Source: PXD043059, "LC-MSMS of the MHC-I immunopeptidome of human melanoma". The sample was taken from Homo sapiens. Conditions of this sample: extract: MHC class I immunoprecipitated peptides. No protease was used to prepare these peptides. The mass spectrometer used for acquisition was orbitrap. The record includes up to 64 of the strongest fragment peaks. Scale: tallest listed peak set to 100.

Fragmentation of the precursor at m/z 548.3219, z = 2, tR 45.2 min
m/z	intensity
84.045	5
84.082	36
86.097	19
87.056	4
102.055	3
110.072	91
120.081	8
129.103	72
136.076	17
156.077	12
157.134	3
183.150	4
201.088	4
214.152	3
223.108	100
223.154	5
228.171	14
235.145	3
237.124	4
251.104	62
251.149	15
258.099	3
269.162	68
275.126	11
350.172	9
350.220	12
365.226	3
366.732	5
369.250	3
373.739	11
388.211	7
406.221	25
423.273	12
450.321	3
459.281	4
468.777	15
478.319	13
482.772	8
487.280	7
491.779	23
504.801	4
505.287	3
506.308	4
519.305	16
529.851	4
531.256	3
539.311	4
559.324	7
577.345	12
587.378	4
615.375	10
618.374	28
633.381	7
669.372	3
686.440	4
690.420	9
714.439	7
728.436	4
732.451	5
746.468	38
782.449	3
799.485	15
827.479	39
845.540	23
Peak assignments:
ion	m/z
immonium K-NH3	84.082
immonium L/I	86.097
immonium H	110.072
immonium Y	136.076
a2	223.108
int VK	228.171
b2	251.104
y2-H2O	251.149
y2	269.162
int HH	275.126
b3	350.172
int VLH	350.220
y6-NH3^2+	365.226
y6^2+	373.739
y3-H2O	388.211
y3	406.221
y7^2+	423.273
int KVLH	478.319
b8^2+	482.772
int VLHH	487.280
y8^2+	504.801
y4	519.305
prec-H2O^2+	539.311
b5-H2O	559.324
y5	618.374
b6	690.420
y6	746.468
a7	799.485
b7	827.479
y7	845.540
Possible peptides:
#1 SYVKVLHHL 0.99
PTMs: none; Elemental formula: C52H82N14O12; Theoretical neutral mass: 1094.6237 Da; Precursor mass error: +5.1 ppm; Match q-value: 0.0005; Protein match: Melanoma-associated antigen 12 (MAGEA12, P43365); Taxon: Homo sapiens